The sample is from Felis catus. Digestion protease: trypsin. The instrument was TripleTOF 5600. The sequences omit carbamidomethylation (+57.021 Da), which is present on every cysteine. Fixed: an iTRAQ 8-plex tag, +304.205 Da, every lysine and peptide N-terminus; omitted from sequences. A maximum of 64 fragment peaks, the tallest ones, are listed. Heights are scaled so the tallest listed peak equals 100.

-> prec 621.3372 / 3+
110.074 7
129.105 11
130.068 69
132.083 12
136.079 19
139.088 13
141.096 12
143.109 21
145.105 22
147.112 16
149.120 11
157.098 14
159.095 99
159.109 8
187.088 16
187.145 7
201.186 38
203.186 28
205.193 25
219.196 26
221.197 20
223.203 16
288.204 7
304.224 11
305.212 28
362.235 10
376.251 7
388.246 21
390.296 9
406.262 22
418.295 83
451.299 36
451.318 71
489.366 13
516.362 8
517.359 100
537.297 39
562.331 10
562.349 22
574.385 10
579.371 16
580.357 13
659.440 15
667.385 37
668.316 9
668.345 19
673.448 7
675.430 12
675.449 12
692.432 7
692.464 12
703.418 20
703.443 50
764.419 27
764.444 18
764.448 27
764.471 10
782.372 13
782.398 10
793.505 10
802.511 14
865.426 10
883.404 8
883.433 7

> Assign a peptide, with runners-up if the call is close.
1. TMMNTWTLQK, 0.99

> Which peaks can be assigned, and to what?
159.095 is W immonium, 451.318 is y(1), 537.297 is b(2), 305.212 is intact tag, 562.349 is y(2)-NH3, 406.262 is b(1), 388.246 is y(4)-H2O²⁺, 668.345 is b(3), 579.371 is y(2), 782.372 is b(4), 692.464 is y(3), 675.430 is y(3)-NH3, 865.426 is b(5)-H2O, 793.505 is y(4), 883.433 is b(5)

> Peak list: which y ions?
y1, y2, y3 and y4.

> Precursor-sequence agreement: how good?
The error is -8.2 ppm relative to the theoretical m/z of 621.3423.

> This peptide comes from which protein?
Aminopeptidase (ERAP1, A0ABI7WVQ6), residues 555 to 564.